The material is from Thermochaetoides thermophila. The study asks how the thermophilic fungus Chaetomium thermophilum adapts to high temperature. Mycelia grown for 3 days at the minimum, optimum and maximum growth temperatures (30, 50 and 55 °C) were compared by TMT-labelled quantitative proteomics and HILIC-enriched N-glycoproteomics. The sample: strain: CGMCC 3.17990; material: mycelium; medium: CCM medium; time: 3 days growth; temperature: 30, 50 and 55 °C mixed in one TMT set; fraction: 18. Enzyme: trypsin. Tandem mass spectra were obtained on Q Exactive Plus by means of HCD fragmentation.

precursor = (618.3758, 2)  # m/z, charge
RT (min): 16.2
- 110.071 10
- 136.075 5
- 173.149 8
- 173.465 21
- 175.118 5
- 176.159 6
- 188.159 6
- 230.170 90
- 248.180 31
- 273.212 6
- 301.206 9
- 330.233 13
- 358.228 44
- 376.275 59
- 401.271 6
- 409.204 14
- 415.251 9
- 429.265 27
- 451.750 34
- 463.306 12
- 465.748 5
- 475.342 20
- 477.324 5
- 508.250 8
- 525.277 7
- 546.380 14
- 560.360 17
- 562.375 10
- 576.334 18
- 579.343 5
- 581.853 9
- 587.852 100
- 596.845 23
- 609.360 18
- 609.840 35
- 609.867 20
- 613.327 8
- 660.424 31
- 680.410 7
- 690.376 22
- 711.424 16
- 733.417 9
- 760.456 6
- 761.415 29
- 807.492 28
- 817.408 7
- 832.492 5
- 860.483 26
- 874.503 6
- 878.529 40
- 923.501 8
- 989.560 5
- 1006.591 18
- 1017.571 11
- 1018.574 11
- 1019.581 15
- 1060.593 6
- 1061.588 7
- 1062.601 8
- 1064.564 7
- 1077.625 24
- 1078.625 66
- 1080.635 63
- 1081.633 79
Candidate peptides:
1. [TMT6plex]-QAFNAVK[TMT6plex] (prob. 0.99)
Modifications: a TMT 6/10/11-plex tag on the N-terminus and a TMT 6/10/11-plex tag on K7
Elemental formula: C51[13C]8H96N12[15N]2O14
Calculated mass: 1234.7440 Da
Matched intensity: 39%
Bond coverage: 6 of 6
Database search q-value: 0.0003
Source protein: C3H1-type domain-containing protein (CTHT_0062660, G0SE68)
Residues: 1294-1300
Species: Chaetomium thermophilum
Measured neutral mass: 1234.737 Da
Ion assignments: 230.170 intact tag, 330.233 a1, 358.228 b1, 376.275 y1, 401.271 a2, 429.265 b2, 475.342 y2, 546.380 y3, 576.334 b3, 609.867 prec-NH3(2+), 660.424 y4, 690.376 b4, 733.417 a5, 761.415 b5, 807.492 y5, 832.492 a6, 860.483 b6, 878.529 y6